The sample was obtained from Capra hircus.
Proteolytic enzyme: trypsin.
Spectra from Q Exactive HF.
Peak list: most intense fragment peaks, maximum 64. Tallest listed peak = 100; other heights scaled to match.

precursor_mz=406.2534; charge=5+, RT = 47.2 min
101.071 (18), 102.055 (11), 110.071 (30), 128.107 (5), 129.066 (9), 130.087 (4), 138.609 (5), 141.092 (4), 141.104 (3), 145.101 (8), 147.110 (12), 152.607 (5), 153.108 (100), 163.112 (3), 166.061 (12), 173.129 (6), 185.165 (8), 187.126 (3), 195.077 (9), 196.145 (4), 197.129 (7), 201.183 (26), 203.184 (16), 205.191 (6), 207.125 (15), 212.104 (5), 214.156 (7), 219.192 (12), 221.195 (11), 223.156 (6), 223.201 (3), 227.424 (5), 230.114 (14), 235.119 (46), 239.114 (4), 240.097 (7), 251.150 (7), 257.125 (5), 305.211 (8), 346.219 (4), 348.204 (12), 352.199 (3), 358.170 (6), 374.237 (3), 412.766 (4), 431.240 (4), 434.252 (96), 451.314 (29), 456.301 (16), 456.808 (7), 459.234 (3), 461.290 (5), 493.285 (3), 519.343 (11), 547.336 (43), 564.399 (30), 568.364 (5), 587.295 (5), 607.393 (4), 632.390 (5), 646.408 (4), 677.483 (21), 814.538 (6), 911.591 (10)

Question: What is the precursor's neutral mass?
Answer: Take the m/z, subtract 1.00728, multiply what remains by 5, and you get 2026.231 Da.

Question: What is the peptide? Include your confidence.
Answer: (itraq8)-ELVTQQLPHLLK(itraq8), probability 99%

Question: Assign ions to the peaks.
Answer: 101.071 -> imm(Q), 102.055 -> imm(E), 110.071 -> imm(H), 305.211 -> whole tag, 348.204 -> LPH internal, 358.170 -> TQQ internal, 434.252 -> b1, 451.314 -> y1, 456.301 -> y5(2+), 461.290 -> y9(3+), 519.343 -> a2, 547.336 -> b2, 564.399 -> y2, 568.364 -> y7-NH3(2+), 632.390 -> y8-NH3(2+), 646.408 -> b3, 677.483 -> y3, 814.538 -> y4, 911.591 -> y5

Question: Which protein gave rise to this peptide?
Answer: Protein S100-A13 (S100A13, A0A452DSQ1), residues 40 to 51.

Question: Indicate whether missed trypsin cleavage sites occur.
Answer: Missed cleavages: none.

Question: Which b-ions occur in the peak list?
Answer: b1, b2 and b3.